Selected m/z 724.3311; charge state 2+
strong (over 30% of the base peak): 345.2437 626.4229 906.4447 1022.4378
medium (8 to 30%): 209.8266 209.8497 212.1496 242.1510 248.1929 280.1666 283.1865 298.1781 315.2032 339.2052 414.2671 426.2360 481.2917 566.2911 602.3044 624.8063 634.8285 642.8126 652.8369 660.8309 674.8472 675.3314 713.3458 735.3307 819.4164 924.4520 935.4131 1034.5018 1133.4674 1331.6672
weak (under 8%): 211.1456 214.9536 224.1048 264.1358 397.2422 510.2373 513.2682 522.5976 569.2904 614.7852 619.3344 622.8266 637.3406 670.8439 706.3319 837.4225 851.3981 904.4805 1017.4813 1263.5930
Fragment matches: no assignments
Possible sequences: none found
Measured neutral mass: 1446.648 Da

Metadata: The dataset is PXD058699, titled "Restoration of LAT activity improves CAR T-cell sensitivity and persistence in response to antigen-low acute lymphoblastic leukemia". The specimen is from Homo sapiens. The peptides come from proteins digested with trypsin. Instrument used: Q Exactive HF-X. Fragment peaks have been charge-reduced to 1+ wherever their charge could be determined.